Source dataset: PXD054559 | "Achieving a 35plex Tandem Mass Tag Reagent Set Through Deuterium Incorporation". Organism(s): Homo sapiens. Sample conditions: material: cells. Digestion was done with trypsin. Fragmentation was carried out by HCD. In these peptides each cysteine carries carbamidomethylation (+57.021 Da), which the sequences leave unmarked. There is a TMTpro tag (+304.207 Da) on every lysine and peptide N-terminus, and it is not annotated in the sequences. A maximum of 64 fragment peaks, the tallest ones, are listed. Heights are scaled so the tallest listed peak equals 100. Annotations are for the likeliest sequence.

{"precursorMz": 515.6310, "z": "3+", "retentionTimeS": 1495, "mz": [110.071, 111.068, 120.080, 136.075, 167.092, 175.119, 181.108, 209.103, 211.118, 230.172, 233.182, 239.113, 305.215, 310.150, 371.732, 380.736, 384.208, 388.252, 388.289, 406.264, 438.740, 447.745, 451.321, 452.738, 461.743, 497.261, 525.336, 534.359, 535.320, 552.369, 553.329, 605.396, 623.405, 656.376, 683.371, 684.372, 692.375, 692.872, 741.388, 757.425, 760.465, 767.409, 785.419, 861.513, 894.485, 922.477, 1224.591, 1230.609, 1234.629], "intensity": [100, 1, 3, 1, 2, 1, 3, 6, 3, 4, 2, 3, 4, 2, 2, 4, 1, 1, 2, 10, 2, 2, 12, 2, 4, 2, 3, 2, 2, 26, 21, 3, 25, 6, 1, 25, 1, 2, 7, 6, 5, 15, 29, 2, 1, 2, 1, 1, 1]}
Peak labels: 451.321 is y1+; 552.369 is y2+; 623.405 is y3+; 760.465 is y4+; 380.736 is y4++; 861.513 is y5+; 406.264 is b1+; 553.329 is b2+; 684.372 is b3+; 785.419 is b4+; 922.477 is b5+; 461.743 is b5++; 497.261 is b6++; 534.359 is y2-H2O+; 605.396 is y3-H2O+; 371.732 is y4-H2O++; 535.320 is b2-H2O+; 767.409 is b4-H2O+; 452.738 is b5-H2O++; 525.336 is a2+; 656.376 is a3+; 757.425 is a4+; 894.485 is a5+; 181.108 is int HA-CO; 209.103 is int HA; 211.118 is int TH-CO; 239.113 is int TH; 310.150 is int THA; 110.071 is immonium H; 120.080 is immonium F; 305.215 is intact tag
Potential peptides:
* TFMTHATK (99%)
PTMs: only the fixed ones
Monoisotopic mass: 1543.8678 Da
Mass error: +2.2 ppm
Bonds covered: 7 of 7
Source protein: Cleavage and polyadenylation specificity factor subunit 3 (CPSF3, Q9UKF6)
Organism: Homo sapiens